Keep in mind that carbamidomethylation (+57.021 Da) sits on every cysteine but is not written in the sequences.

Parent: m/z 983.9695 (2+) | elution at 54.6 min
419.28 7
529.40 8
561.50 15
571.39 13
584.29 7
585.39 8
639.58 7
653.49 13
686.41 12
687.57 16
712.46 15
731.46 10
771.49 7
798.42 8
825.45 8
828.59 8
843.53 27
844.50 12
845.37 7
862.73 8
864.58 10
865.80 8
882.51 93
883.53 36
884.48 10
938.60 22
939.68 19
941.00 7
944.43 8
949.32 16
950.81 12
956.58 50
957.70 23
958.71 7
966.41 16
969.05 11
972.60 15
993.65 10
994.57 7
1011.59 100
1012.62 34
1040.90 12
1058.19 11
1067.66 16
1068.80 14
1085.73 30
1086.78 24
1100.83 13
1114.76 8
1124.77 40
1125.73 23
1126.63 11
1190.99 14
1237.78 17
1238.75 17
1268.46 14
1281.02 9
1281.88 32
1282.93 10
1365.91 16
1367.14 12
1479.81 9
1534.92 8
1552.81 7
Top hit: AGGETWQLIEPVDGFHPN
How sure: 90%
PTMs: none; Calculated monoisotopic mass: 1965.9221 Da; Error: +1.2 ppm; Bond coverage: 7 of 17; Protein match: Acyloxyacyl hydrolase (ACA1_253120, L8HD62); Residues: 537-554; Precursor neutral mass: 1965.924 Da
Annotation:
419.28 7 unknown
529.40 8 unknown
561.50 15 unknown
571.39 13 y5
584.29 7 b6-H2O
585.39 8 b6-NH3
639.58 7 unknown
653.49 13 unknown
686.41 12 y6
687.57 16 unknown
712.46 15 b7-H2O
731.46 10 unknown
771.49 7 unknown
798.42 8 unknown
825.45 8 b8-H2O
828.59 8 unknown
843.53 27 b8
844.50 12 b8 13C
845.37 7 unknown
862.73 8 unknown
864.58 10 y8-H2O
865.80 8 unknown
882.51 93 y8
883.53 36 y8 13C
884.48 10 unknown
938.60 22 b9-H2O
939.68 19 unknown
941.00 7 unknown
944.43 8 unknown
949.32 16 unknown
950.81 12 unknown
956.58 50 b9
957.70 23 b9 13C
958.71 7 unknown
966.41 16 unknown
969.05 11 unknown
972.60 15 unknown
993.65 10 unknown
994.57 7 unknown
1011.59 100 y9
1012.62 34 y9 13C
1040.90 12 unknown
1058.19 11 unknown
1067.66 16 b10-H2O
1068.80 14 unknown
1085.73 30 b10
1086.78 24 b10 13C
1100.83 13 unknown
1114.76 8 unknown
1124.77 40 y10
1125.73 23 y10 13C
1126.63 11 unknown
1190.99 14 unknown
1237.78 17 y11
1238.75 17 unknown
1268.46 14 unknown
1281.02 9 unknown
1281.88 32 b12
1282.93 10 b12 13C
1365.91 16 y12
1367.14 12 unknown
1479.81 9 unknown
1534.92 8 y13-NH3
1552.81 7 unknown

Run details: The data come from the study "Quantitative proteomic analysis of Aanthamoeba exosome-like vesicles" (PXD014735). Source species: Acanthamoeba castellanii. Enzyme used for proteolysis: trypsin. Instrument = LTQ Orbitrap; fragmentation = CID. Expect fragment mass errors of up to 0.5 m/z.